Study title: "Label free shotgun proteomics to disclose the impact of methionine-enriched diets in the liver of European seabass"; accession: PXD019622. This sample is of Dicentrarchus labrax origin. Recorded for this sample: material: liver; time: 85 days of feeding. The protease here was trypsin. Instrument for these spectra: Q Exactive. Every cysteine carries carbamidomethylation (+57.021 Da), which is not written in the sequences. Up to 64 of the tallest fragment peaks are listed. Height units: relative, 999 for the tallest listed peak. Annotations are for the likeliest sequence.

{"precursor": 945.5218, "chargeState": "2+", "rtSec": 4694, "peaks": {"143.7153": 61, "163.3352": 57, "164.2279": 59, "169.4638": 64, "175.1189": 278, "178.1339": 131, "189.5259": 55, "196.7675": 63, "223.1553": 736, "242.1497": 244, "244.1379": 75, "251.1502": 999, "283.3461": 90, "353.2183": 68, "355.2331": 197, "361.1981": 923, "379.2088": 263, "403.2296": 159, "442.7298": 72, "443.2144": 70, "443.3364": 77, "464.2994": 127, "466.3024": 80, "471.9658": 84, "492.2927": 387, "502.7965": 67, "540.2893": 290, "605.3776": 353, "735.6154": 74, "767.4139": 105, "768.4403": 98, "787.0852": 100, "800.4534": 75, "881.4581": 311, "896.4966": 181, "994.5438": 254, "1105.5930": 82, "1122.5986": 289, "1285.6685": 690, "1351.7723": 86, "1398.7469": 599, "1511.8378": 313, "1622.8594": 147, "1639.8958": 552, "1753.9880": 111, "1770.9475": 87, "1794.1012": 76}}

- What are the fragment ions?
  [(175.1189, "y1"), (223.1553, "a2"), (242.1497, "internal-LQ"), (251.1502, "b2"), (355.2331, "internal-LQI"), (361.1981, "b3-H2O"), (379.2088, "b3"), (403.2296, "y3"), (464.2994, "a4"), (492.2927, "b4"), (540.2893, "y4"), (605.3776, "b5"), (767.4139, "y6"), (768.4403, "b6"), (881.4581, "y7"), (896.4966, "b7"), (994.5438, "y8"), (1122.5986, "y9"), (1285.6685, "y10"), (1398.7469, "y11"), (1511.8378, "y12"), (1622.8594, "y13-NH3"), (1639.8958, "y13")]

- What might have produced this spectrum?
  HLQIIYQINQVHLDR 99%

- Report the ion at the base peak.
  Identity of m/z 251.1502: b2 - the first 2 residues (HL), charge 1+.